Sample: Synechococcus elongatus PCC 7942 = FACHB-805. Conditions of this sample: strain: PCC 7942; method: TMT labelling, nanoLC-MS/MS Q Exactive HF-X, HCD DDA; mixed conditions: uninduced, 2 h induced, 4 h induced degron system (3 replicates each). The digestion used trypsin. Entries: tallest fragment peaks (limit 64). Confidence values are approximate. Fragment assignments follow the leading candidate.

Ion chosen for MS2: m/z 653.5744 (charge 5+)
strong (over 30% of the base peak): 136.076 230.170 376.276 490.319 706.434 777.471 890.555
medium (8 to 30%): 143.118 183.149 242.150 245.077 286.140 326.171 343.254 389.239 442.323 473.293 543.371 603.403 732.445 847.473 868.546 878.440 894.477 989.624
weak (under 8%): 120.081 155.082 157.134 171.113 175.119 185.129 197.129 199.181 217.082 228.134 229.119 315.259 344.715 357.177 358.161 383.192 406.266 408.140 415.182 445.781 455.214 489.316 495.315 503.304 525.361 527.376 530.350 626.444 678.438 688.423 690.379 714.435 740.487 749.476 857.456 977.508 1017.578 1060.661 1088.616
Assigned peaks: 376.276 [y1] | 490.319 [y2] | 603.403 [y3] | 732.445 [y4] | 847.473 [y5] | 1017.578 [y7] | 1088.616 [y8] | 343.254 [b1] | 442.323 [b2] | 543.371 [b3] | 706.434 [b4] | 777.471 [b5] | 890.555 [b6] | 989.624 [b7] | 1060.661 [b8] | 473.293 [y2-NH3] | 714.435 [y4-H2O] | 525.361 [b3-H2O] | 688.423 [b4-H2O] | 315.259 [a1] | 678.438 [a4] | 749.476 [a5] | 143.118 [int(VA-CO)] | 155.082 [int(GP)] | 157.134 [int(AL-CO)] | 171.113 [int(VA)] | 185.129 [int(AL)] | 217.082 [int(DE-CO)] | 228.134 [int(IN)] | 229.119 [int(ID)] | 242.150 [int(LAG)] | 245.077 [int(DE)] | 286.140 [int(GLD)] | 326.171 [int(PID)] | 357.177 [int(EIN)] | 358.161 [int(IDE)] | 383.192 [int(GPID)] | 408.140 [int(DEY)] | 415.182 [int(GLDE)] | 455.214 [int(PIDE)] | 136.076 [imm(Y)] | 230.170 [whole tag]
Proposed sequence: (tmt)-IVTYALVAGGTGPIDEYLLAGLDEINK(tmt) (99%)
Mods: a TMT 6/10/11-plex tag on the N-terminus and a TMT 6/10/11-plex tag on K27 | Molecular formula: C144[13C]8H245N31[15N]2O45 | Theoretical neutral mass: 3262.8106 Da | Observed mass: 3262.836 Da | Order not fixed by the main ion series: G9-L19, G21-L22